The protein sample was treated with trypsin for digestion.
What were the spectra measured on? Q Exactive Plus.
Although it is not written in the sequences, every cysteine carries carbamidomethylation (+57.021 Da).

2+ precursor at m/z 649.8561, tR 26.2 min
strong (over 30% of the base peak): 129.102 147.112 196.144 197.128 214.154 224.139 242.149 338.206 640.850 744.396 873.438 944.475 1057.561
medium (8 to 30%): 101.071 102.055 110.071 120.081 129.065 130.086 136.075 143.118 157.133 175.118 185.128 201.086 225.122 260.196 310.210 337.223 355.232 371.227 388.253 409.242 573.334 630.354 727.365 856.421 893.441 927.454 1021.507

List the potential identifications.
QLLAENGGQQIK (near certain)

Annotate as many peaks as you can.
101.071 is a1 | 102.055 is imm. E | 129.102 is y1-H2O | 130.086 is y1-NH3 | 147.112 is y1 | 157.133 is internal LA-CO | 185.128 is internal LA | 201.086 is internal AE | 214.154 is a2 | 224.139 is b2-H2O | 225.122 is b2-NH3 | 242.149 is b2 | 260.196 is y2 | 337.223 is b3-H2O | 338.206 is b3-NH3 | 355.232 is b3 | 371.227 is y3-NH3 | 388.253 is y3 | 409.242 is b4-NH3 | 573.334 is y5 | 630.354 is y6 | 640.850 is precursor-H2O^2+ | 727.365 is y7-NH3 | 744.396 is y7 | 873.438 is y8 | 893.441 is b9-H2O | 927.454 is y9-NH3 | 944.475 is y9 | 1021.507 is b10-H2O | 1057.561 is y10

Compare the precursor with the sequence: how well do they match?
Computed m/z 649.8568, giving -1.1 ppm error.

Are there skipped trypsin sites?
It has none.

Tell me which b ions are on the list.
b2 and b3.